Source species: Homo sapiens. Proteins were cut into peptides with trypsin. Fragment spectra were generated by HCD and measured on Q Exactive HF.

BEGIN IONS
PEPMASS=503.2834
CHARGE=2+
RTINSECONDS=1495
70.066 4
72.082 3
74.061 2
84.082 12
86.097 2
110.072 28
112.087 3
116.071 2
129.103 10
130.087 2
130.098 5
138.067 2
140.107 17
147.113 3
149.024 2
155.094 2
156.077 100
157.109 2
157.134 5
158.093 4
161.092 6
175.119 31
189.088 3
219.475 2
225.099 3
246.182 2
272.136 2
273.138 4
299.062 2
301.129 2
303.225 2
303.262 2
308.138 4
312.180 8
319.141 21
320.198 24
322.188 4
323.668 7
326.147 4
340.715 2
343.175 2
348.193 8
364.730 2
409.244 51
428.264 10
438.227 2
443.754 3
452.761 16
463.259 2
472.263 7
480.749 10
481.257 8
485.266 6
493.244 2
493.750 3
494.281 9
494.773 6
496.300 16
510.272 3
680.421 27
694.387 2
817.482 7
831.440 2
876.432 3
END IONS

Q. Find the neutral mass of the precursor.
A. Multiplying (m/z − 1.00728) by 2 gives a neutral mass of 1004.552 Da.

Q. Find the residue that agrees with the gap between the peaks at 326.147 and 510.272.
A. gap=184.125; residue=lysine (K) with propionylation; residue mass=184.121

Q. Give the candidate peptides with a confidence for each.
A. TSHK(prop)K(prop)HR - 0.90

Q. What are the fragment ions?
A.
409.244 y5^2+
175.119 y1
110.072 imm H
680.421 y4
452.761 y6^2+
496.300 y3
494.281 prec-18^2+
312.180 y2
817.482 y5
494.773 prec-17^2+
161.092 a2
322.188 int HK(prop)
158.093 y1-17
308.138 b3-18
326.147 b3
510.272 b4
112.087 imm R-17
189.088 b2
225.099 int SH
443.754 y6-18^2+
74.061 a1
157.109 y1-18
694.387 b5
493.244 b4-17
340.715 y4^2+

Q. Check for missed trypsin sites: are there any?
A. No.